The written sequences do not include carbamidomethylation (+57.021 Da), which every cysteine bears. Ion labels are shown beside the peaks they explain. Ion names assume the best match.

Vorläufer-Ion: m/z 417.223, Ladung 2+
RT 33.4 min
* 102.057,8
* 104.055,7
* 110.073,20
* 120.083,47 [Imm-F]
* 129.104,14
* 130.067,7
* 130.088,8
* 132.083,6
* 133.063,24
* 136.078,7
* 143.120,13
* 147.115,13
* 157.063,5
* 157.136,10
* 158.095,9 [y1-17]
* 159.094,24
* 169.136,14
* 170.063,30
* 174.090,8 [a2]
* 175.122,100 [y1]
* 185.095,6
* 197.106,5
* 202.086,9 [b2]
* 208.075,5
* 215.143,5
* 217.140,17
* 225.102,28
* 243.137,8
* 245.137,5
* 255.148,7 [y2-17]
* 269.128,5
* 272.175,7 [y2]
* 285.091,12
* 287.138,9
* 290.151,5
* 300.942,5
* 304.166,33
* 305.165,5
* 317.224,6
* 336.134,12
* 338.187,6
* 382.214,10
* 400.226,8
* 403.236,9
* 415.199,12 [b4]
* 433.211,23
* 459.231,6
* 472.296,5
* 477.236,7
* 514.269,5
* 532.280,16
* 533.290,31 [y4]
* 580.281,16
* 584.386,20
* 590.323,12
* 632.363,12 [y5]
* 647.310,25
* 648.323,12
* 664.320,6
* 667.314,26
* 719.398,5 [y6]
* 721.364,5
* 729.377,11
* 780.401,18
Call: NSVNFPR, high, 98%
PTMs: none
Explained intensity: 28%
Neutral mass: 832.431 Da
Order not fixed by the main ion series: none
Further peaks fit a co-eluting peptide: DQSHLSFEER (3+, m/z 416.53): 304.17 y2; 433.21 y3; 580.28 y4; 667.31 y5; 780.40 y6

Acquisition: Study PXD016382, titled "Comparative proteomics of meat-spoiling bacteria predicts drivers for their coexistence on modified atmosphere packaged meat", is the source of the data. Experimental condition: material: bacterial cells; medium: meat simulation medium; time: exponential growth phase. The digest was prepared with trypsin. Instrument = Q Exactive HF-X; fragmentation = HCD.